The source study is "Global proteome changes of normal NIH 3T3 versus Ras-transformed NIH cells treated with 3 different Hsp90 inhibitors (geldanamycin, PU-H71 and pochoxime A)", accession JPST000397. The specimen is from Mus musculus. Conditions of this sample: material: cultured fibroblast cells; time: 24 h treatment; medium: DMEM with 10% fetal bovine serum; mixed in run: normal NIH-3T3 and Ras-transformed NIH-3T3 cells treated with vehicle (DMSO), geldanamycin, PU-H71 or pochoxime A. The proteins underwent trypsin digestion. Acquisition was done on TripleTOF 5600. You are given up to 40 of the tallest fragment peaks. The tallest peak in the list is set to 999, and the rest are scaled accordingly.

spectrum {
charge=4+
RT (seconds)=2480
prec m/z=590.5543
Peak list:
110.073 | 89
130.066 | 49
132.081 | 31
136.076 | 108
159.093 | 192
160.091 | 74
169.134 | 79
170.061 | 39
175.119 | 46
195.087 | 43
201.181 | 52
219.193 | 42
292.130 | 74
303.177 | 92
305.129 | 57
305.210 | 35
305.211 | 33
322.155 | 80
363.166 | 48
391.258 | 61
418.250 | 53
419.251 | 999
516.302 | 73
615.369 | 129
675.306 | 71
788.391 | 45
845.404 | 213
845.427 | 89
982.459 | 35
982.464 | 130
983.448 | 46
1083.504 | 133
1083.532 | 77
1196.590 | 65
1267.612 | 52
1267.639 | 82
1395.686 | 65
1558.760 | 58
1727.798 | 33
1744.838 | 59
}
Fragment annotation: 175.12 -> y1+ +R, 303.18 -> y2+ +Q, 675.31 -> y5+ +NEE, 788.39 -> y6+ +L, 845.40 -> y7+ +G, 982.46 -> y8+ +H, 1083.50 -> y9+ +T, 1196.59 -> y10+ +L, 1267.64 -> y11+ +A, 1395.69 -> y12+ +Q, 1558.76 -> y13+ +Y, 1744.84 -> y14+ +W, 419.25 -> b1+ +[iTRAQ8plex]-N, 516.30 -> b2+ +P, 615.37 -> b3+ +V, 1727.80 -> y14-NH3+, 391.26 -> a1+, 195.09 -> internal HG, 363.17 -> internal YQA, 110.07 -> Imm-H, 136.08 -> Imm-Y, 159.09 -> Imm-W, 305.21 -> intact tag
Call: [iTRAQ8plex]-NPVWYQALTHGLNEEQR (confidence 99%)
Mods: an iTRAQ 8-plex tag on the N-terminus
Formula: C98[13C]7H159N30[15N]O31
Monoisotopic mass: 2358.2023 Da
Matched intensity: 75%
From protein: Importin-7 (Ipo7, Q9EPL8)
Protein positions: 973-989
Taxon: Mus musculus
Order not shown by the fragments: N13-E15